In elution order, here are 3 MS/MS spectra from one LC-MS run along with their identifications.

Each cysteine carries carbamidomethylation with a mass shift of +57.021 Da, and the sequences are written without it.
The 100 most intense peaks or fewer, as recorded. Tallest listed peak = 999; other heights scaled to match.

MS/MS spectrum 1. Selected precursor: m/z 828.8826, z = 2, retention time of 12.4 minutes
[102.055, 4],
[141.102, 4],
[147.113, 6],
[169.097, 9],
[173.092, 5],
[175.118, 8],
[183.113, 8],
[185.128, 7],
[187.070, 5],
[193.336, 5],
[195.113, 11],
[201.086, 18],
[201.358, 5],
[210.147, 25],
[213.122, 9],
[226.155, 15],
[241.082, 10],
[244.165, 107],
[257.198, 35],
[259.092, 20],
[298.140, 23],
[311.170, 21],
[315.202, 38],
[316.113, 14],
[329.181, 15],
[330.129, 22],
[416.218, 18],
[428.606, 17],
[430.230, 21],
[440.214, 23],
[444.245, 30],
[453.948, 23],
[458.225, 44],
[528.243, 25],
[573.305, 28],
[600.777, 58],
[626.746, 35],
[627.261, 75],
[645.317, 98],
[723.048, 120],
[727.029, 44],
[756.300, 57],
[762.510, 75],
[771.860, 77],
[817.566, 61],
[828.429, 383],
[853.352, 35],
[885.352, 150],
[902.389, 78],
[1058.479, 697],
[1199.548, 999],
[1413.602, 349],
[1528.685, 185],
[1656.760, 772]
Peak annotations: immonium E 102.055 | y1 147.113 | b2-NH3 183.113 | y2-H2O 226.155 | y2 244.165 | int. EPA 298.140 | b3-H2O 311.170 | y3 315.202 | b3 329.181 | int. AEE 330.129 | a4 430.230 | b4-H2O 440.214 | y4 444.245 | b4 458.225 | int. PAEEAE 627.261 | y11 1199.548 | b13 1413.602 | p 1656.760
Ranked matches: {"KAEEPAEEAEEEAPK": "90%"}
PTMs: none
Error: -1.2 ppm

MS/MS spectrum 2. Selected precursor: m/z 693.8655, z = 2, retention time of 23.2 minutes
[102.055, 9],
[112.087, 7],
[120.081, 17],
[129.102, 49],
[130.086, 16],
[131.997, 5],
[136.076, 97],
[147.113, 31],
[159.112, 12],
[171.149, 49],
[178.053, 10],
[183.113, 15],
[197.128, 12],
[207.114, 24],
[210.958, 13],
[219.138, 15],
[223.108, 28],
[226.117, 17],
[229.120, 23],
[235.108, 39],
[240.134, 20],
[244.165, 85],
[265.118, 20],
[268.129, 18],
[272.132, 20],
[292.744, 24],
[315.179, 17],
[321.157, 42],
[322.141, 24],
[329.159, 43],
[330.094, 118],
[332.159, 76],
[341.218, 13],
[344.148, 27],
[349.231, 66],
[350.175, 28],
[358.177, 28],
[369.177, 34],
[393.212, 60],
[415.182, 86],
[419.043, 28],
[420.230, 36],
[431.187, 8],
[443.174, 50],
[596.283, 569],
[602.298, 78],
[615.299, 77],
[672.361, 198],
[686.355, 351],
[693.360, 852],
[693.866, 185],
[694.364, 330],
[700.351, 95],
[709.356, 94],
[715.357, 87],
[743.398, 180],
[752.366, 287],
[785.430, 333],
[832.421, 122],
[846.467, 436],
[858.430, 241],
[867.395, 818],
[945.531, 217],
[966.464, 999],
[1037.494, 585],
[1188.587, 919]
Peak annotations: immonium R-NH3 112.087 | immonium F 120.081 | y1-H2O 129.102 | y1-NH3 130.086 | y1 147.113 | y2 244.165 | b3 329.159 | y5 602.298 | b6 686.355 | p²⁺ 693.866 | b7 785.430
Ranked matches: {"GRDPLFVPCTPK": "90%"}
PTMs: only the fixed ones
Error: +2.8 ppm

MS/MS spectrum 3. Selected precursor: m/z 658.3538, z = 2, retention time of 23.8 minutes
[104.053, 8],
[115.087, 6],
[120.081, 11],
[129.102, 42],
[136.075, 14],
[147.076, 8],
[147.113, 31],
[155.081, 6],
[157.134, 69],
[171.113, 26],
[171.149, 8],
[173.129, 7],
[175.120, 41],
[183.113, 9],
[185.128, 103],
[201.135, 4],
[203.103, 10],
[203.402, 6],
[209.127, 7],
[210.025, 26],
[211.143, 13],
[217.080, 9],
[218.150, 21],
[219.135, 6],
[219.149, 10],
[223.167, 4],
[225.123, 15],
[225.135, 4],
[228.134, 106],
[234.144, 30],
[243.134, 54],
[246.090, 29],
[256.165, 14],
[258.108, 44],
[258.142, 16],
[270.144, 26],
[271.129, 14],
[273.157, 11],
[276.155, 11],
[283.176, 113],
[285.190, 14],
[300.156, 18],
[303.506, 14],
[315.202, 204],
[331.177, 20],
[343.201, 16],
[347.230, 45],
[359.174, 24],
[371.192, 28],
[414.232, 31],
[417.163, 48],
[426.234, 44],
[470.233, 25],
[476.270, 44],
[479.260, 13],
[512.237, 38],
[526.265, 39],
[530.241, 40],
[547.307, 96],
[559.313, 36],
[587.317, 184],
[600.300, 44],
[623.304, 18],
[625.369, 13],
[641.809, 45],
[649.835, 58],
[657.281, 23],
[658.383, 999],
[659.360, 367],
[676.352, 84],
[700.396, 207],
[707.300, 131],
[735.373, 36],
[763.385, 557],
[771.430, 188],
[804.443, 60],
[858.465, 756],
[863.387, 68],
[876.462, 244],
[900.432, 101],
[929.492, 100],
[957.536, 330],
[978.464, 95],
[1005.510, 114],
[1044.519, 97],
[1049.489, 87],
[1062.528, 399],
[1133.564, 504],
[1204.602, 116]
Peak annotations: immonium M 104.053 | y1-H2O 129.102 | y1 147.113 | b2 171.113 | y2 218.150 | b3 228.134 | int. GGM 246.090 | int. VSA 258.142 | y3 315.202 | a4 331.177 | b4 359.174 | y4-NH3 426.234 | y6 587.317 | p-NH3²⁺ 649.835 | y7 700.396 | y8 771.430 | y9 858.465 | y10 957.536
Ranked matches: {"LGGMVSALGSQPAK": "99%"}
PTMs: none
Error: -2.7 ppm
Probably co-isolated: LAAGELSEAELSK (2+, m/z 659.35): b2 185.128 | y2 234.144 | b3 256.165 | y3 347.230 | y4 476.270 | y5 547.307 | y6 676.352 | y7 763.385 | y8 876.462 | y9 1005.510 | y10 1062.528 | y11 1133.564 | y12 1204.602

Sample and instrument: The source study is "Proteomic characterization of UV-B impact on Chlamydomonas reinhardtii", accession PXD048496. Organism: Chlamydomonas reinhardtii. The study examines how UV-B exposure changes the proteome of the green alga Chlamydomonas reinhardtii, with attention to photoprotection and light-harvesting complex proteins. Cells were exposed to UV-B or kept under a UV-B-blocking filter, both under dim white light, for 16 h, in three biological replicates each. Conditions of this sample: material: cells, membrane-enriched pellet; treatment: UV-B; time: 16 h; medium: High Salt Medium. Digestion: trypsin. Acquired on Q Exactive HF.